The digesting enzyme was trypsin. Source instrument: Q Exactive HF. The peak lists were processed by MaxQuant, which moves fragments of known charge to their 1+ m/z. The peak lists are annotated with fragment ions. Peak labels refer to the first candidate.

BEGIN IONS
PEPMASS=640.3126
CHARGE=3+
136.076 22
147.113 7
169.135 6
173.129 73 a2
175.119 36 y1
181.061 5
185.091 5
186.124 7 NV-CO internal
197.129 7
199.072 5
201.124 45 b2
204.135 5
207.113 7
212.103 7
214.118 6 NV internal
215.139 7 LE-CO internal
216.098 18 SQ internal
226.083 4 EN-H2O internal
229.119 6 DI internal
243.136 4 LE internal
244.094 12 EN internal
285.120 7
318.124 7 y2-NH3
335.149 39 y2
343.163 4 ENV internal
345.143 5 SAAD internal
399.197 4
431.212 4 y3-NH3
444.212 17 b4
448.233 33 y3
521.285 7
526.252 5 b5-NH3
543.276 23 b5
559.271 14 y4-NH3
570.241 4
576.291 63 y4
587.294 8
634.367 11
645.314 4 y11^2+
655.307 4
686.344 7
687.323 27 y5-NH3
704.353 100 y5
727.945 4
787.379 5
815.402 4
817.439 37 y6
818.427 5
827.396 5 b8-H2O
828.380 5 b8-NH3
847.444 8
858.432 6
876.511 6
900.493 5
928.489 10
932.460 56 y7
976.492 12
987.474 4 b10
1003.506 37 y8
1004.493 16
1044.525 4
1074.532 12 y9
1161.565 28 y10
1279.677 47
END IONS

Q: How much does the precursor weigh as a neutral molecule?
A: M = (m/z − 1.00728) × 3 = 1917.916 Da.

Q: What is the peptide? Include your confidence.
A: SLENVSQSAADIQQIC[Carbamidomethyl]R [0.99]

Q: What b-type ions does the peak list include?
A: b2, b4, b5 and b10.

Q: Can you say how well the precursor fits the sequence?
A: m/z calculated: 640.3144. Resulting error: -2.8 ppm.